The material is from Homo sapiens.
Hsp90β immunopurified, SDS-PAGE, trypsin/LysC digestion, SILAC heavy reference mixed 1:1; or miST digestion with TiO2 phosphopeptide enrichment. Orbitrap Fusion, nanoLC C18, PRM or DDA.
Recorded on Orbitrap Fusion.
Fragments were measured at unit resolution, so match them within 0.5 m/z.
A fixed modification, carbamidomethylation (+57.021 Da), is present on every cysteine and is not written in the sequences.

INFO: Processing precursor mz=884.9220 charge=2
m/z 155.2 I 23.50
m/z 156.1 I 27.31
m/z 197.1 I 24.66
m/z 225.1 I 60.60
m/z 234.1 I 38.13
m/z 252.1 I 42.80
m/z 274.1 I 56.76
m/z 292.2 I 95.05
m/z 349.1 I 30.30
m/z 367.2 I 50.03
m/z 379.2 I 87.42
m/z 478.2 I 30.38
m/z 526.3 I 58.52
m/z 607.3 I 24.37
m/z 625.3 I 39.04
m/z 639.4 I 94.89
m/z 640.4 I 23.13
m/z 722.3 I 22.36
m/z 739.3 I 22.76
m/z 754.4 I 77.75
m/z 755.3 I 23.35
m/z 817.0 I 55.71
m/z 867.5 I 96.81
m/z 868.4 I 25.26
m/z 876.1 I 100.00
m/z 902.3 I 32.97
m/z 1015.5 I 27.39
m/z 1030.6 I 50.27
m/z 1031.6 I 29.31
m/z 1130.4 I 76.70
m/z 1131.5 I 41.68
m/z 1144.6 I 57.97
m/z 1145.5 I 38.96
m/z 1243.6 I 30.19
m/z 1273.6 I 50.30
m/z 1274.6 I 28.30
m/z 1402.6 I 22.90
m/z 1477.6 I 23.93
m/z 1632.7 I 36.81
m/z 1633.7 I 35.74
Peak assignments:
- y1 +K[Label:13C(6)15N(2)], 155.2
- y2 +H, 292.2
- y3 +S, 379.2
- y4 +F, 526.3
- y5 +L, 639.4
- y6 +D, 754.4
- y7 +L, 867.5
- y8 +Y, 1030.6
- y9 +N, 1144.6
- y10 +E, 1273.6
- y11 +E, 1402.6
- y13 +DD, 1632.7
- y13++, 817.0
- b2 +K[Label:13C(6)15N(2)]D, 252.1
- b3 +D, 367.2
- b5 +EE, 625.3
- b6 +N, 739.3
- b7 +Y, 902.3
- b8 +L, 1015.5
- b9 +D, 1130.4
- b10 +L, 1243.6
- b12 +FS, 1477.6
- y2-H2O, 274.1
- b2-H2O, 234.1
- b3-H2O, 349.1
- b4-H2O, 478.2
- b5-H2O, 607.3
- b6-NH3, 722.3
- p-H2O++, 876.1
- y5 iso1, 640.4
- y6 iso1, 755.3
- y7 iso1, 868.4
- y8 iso1, 1031.6
- b9 iso1, 1131.5
- y9 iso1, 1145.5
- y10 iso1, 1274.6
- y13 iso1, 1633.7
Hits:
#1 K[Label:13C(6)15N(2)]DDEENYLDLFSHK[Label:13C(6)15N(2)], 0.99
Modifications: a heavy SILAC label on K1 and a heavy SILAC label on K14; Share of listed intensity explained: 94%; Bond coverage: 13 of 13; Organism: Homo sapiens; Measured neutral mass: 1767.829 Da; Order not shown by the fragments: none